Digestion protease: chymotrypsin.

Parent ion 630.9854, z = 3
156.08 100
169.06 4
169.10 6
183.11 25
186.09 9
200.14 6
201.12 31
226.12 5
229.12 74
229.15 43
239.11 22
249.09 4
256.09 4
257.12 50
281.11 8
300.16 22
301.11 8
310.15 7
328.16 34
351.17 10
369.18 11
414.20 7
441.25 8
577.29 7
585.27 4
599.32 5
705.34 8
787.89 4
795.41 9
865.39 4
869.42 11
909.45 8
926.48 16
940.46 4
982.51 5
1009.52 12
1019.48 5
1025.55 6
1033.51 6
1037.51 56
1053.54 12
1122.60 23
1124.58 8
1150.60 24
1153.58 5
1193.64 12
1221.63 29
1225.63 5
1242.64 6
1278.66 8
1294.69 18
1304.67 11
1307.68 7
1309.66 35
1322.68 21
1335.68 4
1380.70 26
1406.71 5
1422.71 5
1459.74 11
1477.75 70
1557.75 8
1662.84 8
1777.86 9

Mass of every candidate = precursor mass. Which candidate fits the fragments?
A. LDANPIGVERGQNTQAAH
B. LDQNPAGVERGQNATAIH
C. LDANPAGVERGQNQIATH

LDANPAGVERGQNQIATH, option C.

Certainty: 99%
Explained peaks: y1 = 156.08, y2 = 257.12, y3 = 328.16, y4 = 441.25, y10 = 1153.58, y10^2 = 577.29, y12 = 1309.66, y13 = 1380.70, y14 = 1477.75, y16 = 1662.84, y17 = 1777.86, b2 = 229.12, b3 = 300.16, b4 = 414.20, y2-H2O = 239.11, y3-H2O = 310.15, y14-H2O = 1459.74, y15-NH3^2 = 787.89, a2 = 201.12, int(PA) = 169.10, int(AN) = 186.09, int(PAG) = 226.12, int(DAN) = 301.11